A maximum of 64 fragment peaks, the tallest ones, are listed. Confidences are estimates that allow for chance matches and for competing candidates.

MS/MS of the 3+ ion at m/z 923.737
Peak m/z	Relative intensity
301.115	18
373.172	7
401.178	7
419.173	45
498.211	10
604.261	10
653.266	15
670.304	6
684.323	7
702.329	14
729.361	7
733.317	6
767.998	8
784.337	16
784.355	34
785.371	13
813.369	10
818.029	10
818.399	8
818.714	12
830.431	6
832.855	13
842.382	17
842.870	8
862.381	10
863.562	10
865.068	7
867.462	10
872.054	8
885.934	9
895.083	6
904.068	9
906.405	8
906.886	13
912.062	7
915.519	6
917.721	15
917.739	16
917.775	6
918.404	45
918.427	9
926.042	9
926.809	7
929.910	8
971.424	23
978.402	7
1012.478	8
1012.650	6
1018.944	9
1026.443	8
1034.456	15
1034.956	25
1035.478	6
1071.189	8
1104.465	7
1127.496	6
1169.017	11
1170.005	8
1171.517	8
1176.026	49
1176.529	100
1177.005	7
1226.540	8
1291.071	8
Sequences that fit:
#1 STETPSVQQEPATHTAQDQATEPC[+57.0215]R (90%)
Mods: carbamidomethylation on C24
Calculated mass: 2768.2308 Da
Residues the ladder does not order: S1-T2, S6-V7, E10-A16, Q17-Q19, A20-R25
Matched peaks: b4 = 419.173, b5-H2O = 498.211, b7-H2O = 684.323, b7 = 702.329, y6 = 733.317, y14-H2O++ = 784.355, b8-NH3 = 813.369, y15-H2O++ = 832.855, y16++ = 906.405, precursor-H2O+++ = 917.739, b19++ = 1018.944, y18++ = 1034.456, y18++ 13C = 1034.956, y9 = 1104.465, y20++ = 1127.496, y21++ = 1176.026, y21++ 13C = 1176.529, y22++ = 1226.540, y23++ = 1291.071

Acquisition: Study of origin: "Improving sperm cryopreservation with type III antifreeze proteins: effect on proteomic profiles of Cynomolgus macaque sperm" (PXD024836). Experimental condition: organism: Macaca fascicularis; material: sperm. Digested with trypsin. What were the spectra measured on? timsTOF Pro.